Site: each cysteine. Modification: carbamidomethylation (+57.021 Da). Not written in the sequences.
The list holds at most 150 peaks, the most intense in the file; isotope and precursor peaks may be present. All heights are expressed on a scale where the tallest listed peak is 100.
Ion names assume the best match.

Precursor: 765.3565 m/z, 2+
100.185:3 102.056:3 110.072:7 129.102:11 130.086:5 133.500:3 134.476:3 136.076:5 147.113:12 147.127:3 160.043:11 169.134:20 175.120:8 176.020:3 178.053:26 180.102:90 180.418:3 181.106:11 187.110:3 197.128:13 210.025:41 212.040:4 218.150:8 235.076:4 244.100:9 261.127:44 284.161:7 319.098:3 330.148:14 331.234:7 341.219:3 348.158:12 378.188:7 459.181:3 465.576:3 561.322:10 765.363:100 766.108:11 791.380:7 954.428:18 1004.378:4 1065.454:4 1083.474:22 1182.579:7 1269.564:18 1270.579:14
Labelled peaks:
m/z 147.113: y1
m/z 218.150: y2
m/z 331.234: y3
m/z 561.322: y5
m/z 791.380: y7
m/z 954.428: y8
m/z 1083.474: y9
m/z 1269.564: y11
m/z 261.127: b2
m/z 348.158: b3
m/z 129.102: y1-H2O
m/z 130.086: y1-NH3
m/z 1065.454: y9-H2O
m/z 197.128: b2-CH4SO
m/z 284.161: b3-CH4SO
m/z 330.148: b3-H2O
m/z 102.056: imm. E
m/z 136.076: imm. Y
Interpretation: LM[Oxidation]SVEYDDTELAK [99%]
PTMs: oxidation on M2; Molecular formula: C65H104N14O26S; Precursor neutral mass: 1528.698 Da; Order taken from the database: L1-M2, T9-E10

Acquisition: For digestion, trypsin was used. For these measurements the instrument was Orbitrap Fusion. These are deconvoluted peaks, so an ion of higher charge, the precursor included, can appear at its 1+ m/z.